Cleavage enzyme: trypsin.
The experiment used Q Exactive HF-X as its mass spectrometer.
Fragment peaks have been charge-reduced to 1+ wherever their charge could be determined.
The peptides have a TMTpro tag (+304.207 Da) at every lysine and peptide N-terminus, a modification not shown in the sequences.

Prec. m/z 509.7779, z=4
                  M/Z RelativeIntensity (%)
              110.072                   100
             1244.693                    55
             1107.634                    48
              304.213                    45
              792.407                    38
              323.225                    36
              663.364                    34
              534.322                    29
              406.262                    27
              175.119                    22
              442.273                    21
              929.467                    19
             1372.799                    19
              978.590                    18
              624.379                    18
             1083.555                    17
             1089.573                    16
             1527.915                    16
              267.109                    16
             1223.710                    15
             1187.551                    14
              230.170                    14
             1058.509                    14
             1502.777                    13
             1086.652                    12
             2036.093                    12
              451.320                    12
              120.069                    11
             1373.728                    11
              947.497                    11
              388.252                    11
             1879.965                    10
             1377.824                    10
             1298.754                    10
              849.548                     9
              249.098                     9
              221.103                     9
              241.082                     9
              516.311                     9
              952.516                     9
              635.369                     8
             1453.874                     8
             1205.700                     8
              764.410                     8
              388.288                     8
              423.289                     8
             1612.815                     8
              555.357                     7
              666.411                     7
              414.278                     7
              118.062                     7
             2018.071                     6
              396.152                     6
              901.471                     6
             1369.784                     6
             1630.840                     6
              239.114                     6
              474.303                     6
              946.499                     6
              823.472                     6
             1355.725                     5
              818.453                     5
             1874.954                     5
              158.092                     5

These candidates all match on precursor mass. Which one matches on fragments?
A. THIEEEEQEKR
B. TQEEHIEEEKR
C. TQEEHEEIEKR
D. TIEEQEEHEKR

(C)

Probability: 99%
Fragment matches: immonium H at 110.072; y7 at 1244.693; y6 at 1107.634; y2²⁺ at 304.213; b4 at 792.407; b3 at 663.364; b2 at 534.322; b1 at 406.262; y1 at 175.119; b5 at 929.467; y5 at 978.590; internal EH at 267.109; b7 at 1187.551; b6 at 1058.509; y9 at 1502.777; precursor at 2036.093; y8 at 1373.728; y4 at 849.548; internal EH-H2O at 249.098; b2-H2O at 516.311; a3 at 635.369; a4 at 764.410; y10-H2O at 1612.815; internal EEH at 396.152; a5 at 901.471; y10 at 1630.840; internal EH-CO at 239.114; y8-H2O at 1355.725; y1-NH3 at 158.092